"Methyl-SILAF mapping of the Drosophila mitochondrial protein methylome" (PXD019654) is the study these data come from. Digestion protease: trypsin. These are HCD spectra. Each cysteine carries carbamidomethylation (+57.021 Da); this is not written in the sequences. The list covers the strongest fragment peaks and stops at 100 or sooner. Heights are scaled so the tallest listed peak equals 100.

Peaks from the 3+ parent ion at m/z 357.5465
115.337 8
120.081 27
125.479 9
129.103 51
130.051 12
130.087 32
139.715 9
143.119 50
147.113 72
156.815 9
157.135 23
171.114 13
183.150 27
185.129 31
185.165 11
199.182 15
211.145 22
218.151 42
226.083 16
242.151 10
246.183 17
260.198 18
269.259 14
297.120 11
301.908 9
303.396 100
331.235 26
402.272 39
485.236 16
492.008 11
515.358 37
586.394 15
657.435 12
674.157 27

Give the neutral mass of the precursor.
Taking the proton mass 1.00728 off the m/z and then multiplying by 3 gives 1069.618 Da.

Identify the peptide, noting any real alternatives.
GLENAALALAK
How sure: firm
Alternative assignments: none in contention

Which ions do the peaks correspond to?
y1-H2O (129.103) | y1-NH3 (130.087) | a2 (143.119) | y1 (147.113) | int. AL-CO (157.135) | b2 (171.114) | int. AL (185.129) | y2 (218.151) | y3 (331.235) | y4 (402.272) | b5 (485.236) | y5 (515.358) | y6 (586.394) | y7 (657.435)

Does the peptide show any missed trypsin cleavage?
The peptide contains none.

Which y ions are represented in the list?
y1, y2, y3, y4, y5, y6 and y7.

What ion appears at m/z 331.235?
The annotation at m/z 331.235 is y3, which stands for the last 3 residues (LAK), charge 1+.